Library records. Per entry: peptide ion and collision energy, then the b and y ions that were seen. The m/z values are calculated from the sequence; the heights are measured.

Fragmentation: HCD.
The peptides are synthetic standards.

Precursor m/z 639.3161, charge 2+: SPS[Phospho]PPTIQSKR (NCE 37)
175.119, 11 "y1+";
185.092, 5 "b2+";
352.090, 4 "b3+";
366.722, 2 "y6++";
390.246, 5 "y3+";
415.248, 28 "y7++";
463.775, 100 "y8++";
518.305, 10 "y4+";
631.389, 11 "y5+";
732.436, 20 "y6+";
829.489, 73 "y7+";
926.542, 75 "y8+"

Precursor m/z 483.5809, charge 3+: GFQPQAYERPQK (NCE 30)
147.113, 5 "y1+";
205.097, 23 "b2+";
333.156, 6 "b3+";
372.224, 6 "y3+";
410.719, 4 "y6++";
446.238, 9 "y7++";
510.267, 10 "y8++";
528.325, 8 "y4+";
558.793, 100 "y9++";
622.823, 2 "y10++";
657.368, 14 "y5+";
820.431, 24 "y6+";
891.468, 56 "y7+";
1019.527, 19 "y8+"

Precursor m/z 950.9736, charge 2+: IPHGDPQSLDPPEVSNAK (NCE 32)
147.113, 5 "y1+";
211.144, 2 "b2+";
218.150, 8 "y2+";
332.193, 5 "y3+";
348.203, 8 "b3+";
419.225, 10 "y4+";
518.293, 6 "y5+";
520.251, 18 "b5+";
692.331, 3 "b13++";
744.389, 4 "y7+";
745.363, 2 "b7+";
832.395, 4 "b8+";
841.441, 100 "y8+";
845.905, 21 "y16++";
894.432, 10 "y17++";
945.479, 4 "b9+";
956.468, 4 "y9+";
1060.506, 34 "b10+";
1156.584, 4 "y11+";
1157.559, 3 "b11+";
1381.696, 13 "y13+";
1383.654, 2 "b13+";
1553.744, 3 "y15+"

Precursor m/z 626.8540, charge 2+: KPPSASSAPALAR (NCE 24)
175.119, 1 "y1+";
226.155, 8 "b2+";
481.277, 1 "b5+";
514.280, 5 "y11++";
562.807, 100 "y12++";
772.431, 2 "y8+";
843.468, 1 "y9+";
930.500, 2 "y10+";
1027.553, 21 "y11+";
1124.606, 2 "y12+"